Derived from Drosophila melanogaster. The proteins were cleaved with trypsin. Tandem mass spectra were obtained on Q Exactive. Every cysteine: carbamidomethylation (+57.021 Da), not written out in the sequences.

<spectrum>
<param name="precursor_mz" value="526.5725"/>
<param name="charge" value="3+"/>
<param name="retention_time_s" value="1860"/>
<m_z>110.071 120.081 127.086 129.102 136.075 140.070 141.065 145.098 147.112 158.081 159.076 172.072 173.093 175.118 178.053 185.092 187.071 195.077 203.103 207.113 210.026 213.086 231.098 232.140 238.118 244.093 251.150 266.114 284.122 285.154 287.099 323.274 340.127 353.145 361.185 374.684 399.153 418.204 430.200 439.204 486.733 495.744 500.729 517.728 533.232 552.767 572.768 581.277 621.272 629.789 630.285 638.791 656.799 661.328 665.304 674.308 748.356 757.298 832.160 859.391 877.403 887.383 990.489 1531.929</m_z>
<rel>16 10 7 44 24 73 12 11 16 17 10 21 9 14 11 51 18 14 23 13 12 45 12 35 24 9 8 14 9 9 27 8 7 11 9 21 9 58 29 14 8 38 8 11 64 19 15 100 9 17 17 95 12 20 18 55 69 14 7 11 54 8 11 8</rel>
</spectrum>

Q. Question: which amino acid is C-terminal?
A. It is arginine (R).

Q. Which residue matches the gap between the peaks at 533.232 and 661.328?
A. A residue mass of 128.095, that of lysine (K), matches the observed gap of 128.096.

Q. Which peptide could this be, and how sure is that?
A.
* ETADGNLESKDGEGR - high

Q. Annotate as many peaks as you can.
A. 175.118 is y1 +R; 232.140 is y2 +G; 361.185 is y3 +E; 418.204 is y4 +G; 533.232 is y5 +D; 661.328 is y6 +K; 748.356 is y7 +S; 374.684 is y7++; 877.403 is y8 +E; 439.204 is y8++; 990.489 is y9 +L; 495.744 is y9++; 552.767 is y10++ +N; 581.277 is y11++ +G; 638.791 is y12++ +D; 674.308 is y13++ +A; 231.098 is b2 +ET; 859.391 is y8-H2O; 430.200 is y8-H2O++; 486.733 is y9-H2O++; 572.768 is y11-NH3++; 629.789 is y12-H2O++; 630.285 is y12-NH3++; 665.304 is y13-H2O++; 213.086 is b2-H2O; 284.122 is b3-H2O; 399.153 is b4-H2O; 203.103 is a2; 145.098 is internal TA-CO; 159.076 is internal AD-CO; 172.072 is internal GN; 173.093 is internal TA; 187.071 is internal AD; 244.093 is internal ADG; 285.154 is internal GNL; 287.099 is internal DGN

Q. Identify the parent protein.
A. Histone RNA hairpin-binding protein (Slbp, Q9VAN6), residues 71 to 85.